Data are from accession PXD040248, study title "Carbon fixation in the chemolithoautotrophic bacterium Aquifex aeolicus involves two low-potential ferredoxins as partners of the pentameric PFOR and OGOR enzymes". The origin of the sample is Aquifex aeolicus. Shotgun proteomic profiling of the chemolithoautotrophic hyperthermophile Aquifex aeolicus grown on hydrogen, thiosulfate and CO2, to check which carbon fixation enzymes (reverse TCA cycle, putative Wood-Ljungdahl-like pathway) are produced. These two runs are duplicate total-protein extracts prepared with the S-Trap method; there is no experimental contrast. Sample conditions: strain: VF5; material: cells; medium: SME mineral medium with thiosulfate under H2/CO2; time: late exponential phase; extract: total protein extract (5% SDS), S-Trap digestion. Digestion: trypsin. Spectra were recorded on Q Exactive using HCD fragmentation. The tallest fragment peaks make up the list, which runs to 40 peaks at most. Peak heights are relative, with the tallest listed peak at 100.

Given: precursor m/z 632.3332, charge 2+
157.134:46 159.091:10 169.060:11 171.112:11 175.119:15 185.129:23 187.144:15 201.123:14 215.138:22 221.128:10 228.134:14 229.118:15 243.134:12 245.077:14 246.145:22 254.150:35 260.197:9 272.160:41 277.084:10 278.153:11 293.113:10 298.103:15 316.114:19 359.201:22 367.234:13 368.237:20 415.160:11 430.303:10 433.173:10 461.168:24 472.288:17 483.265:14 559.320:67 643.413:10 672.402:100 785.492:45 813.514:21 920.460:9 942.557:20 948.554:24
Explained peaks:
ion	m/z
y6	672.402
y5	559.320
y7	785.492
y8	948.554
b4-H2O	461.168
y3	359.201
b3	316.114
y4	472.288
y1	175.119
b3-H2O	298.103
int LS	201.123
b2-H2O	169.060
int EY	293.113
Potential peptides: {"EGEYILSLPSR": "99%"}
Modified residues: none
Theoretical neutral mass: 1262.6507 Da
Intensity explained: 46%
Precursor neutral mass: 1262.652 Da